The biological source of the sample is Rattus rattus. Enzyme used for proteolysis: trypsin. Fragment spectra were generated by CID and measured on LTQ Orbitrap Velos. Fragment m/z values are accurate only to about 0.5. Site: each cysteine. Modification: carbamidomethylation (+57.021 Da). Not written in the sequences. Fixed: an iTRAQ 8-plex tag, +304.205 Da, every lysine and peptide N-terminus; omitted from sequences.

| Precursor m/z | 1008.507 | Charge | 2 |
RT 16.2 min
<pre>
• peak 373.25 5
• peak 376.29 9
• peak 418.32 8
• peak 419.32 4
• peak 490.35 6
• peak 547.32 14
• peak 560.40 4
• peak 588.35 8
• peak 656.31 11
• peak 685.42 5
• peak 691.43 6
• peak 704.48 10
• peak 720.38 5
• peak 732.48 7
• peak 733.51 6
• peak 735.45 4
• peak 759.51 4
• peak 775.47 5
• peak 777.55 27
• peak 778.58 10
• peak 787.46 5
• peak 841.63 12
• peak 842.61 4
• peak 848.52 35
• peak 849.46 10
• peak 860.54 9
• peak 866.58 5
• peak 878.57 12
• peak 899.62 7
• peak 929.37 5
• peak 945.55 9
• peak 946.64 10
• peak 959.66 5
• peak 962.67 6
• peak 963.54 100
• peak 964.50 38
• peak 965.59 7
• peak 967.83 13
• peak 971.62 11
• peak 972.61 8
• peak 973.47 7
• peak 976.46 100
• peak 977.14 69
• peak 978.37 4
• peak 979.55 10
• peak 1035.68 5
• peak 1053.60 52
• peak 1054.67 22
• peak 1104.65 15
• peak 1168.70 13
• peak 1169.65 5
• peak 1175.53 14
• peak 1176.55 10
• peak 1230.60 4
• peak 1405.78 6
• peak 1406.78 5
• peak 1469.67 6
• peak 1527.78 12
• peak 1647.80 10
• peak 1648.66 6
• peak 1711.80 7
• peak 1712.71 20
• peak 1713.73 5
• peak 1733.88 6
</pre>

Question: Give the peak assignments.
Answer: y3+ +SM(ox)K (685.42) | y4+ +R (841.63) | y6+ +PD (1053.60) | y7+ +D (1168.70) | y10+ +GED (1469.67) | y10++ (735.45) | b1+ +L (418.32) | b2+ +E (547.32) | b4+ +GE (733.51) | b5+ +D (848.52) | b6+ +D (963.54) | b8+ +PD (1175.53) | y6-H2O+ (1035.68) | b6-H2O+ (945.55) | y4+ isotope (842.61) | b5+ isotope (849.46) | b6+ isotope (964.50) | y6+ isotope (1054.67) | y7+ isotope (1169.65) | b8+ isotope (1176.55)

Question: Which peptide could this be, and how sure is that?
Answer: LEGEDDPDRSM(ox)K
Confidence: 99%
Next best: none

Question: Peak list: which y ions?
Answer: y3, y4, y6, y7 and y10.